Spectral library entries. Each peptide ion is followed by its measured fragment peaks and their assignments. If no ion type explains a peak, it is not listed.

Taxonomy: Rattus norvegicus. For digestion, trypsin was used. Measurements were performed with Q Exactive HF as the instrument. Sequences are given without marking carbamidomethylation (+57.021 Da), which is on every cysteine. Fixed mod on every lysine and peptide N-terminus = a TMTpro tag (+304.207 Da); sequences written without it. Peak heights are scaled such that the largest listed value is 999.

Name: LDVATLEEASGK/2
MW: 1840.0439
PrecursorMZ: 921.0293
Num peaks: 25
305.214 117 tag ion
390.303 51 a1+
418.298 146 b1+
451.320 101 y1+
508.341 97 y2+
533.325 275 b2+
595.373 125 y3+
632.393 131 b3+
666.410 125 y4+
703.430 168 b4+
786.468 47 b5-H2O+
795.453 101 y5+
804.479 123 b5+
899.556 52 b6-H2O+
917.563 80 b6+
924.495 126 y6+
1037.579 87 y7+
1046.605 122 b7+
1138.627 117 y8+
1175.649 128 b8+
1209.664 114 y9+
1246.686 85 b9+
1308.734 81 y10+
1423.759 75 y11+
1841.050 999 parent+
P(correct): 99%

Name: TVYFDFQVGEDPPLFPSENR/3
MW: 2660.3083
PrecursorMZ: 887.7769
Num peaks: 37
120.081 391 imm F
136.076 40 imm Y
175.119 21 y1+
183.149 33 internal PL-CO
211.144 29 internal PL
235.107 42 internal FD-CO
263.102 69 internal FD
276.134 56 internal FQ
289.162 47 y2+
302.098 23 internal GED
308.197 40 internal PPL
401.166 25 internal VGED
406.262 54 b1+
426.166 42 internal YFD
455.265 38 internal PPLF
505.330 150 b2+
585.261 35 y5-NH3+
602.289 312 y5+
640.398 21 a3+
668.393 271 b3+
749.357 173 y6+
787.467 23 a4+
815.461 138 b4+
862.440 54 y7+
930.488 601 b5+
959.494 229 y8+
1039.522 63 y9-NH3+
1049.562 34 a6+
1056.546 999 y9+
1077.557 154 b6+
1171.574 25 y10+
1177.621 24 a7+
1205.615 134 b7+
1304.684 51 b8+
1357.637 82 y12+
1456.708 24 y13+
1605.775 56 b11+
P(correct): 99%

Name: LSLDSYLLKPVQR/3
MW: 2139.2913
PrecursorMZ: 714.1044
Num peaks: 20
136.076 142 imm Y
175.119 149 y1+
305.214 122 tag ion
418.298 112 b1+
482.272 59 y4-NH3+
499.299 271 y4+
505.330 61 b2+
733.442 173 b4+
820.474 77 b5+
931.601 132 y5+
1044.685 140 y6+
1096.623 82 b7+
1157.769 97 y7+
1209.707 55 b8+
1320.833 58 y8+
1407.865 309 y9+
1522.892 74 y10+
1642.011 140 b9+
1723.008 180 y12+
2140.298 999 parent+
P(correct): 99%

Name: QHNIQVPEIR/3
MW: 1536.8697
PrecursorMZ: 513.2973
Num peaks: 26
110.071 990 imm H
175.119 202 y1+
227.103 108 internal PE
252.109 59 internal HN
271.177 57 y2-NH3+
288.203 395 y2+
305.214 123 tag ion
405.278 99 a1+
433.273 725 b1+
497.272 197 y4-NH3+
542.337 303 a2+
570.332 689 b2+
613.367 328 y5+
656.380 168 a3+
684.375 999 b3+
723.415 60 y6-H2O+
724.399 147 y6-NH3+
741.425 556 y6+
769.464 138 a4+
797.459 356 b4+
854.509 345 y7+
908.490 90 b5-NH3+
925.517 169 b5+
968.552 196 y8+
1024.585 68 b6+
1105.609 63 y9+
P(correct): 99%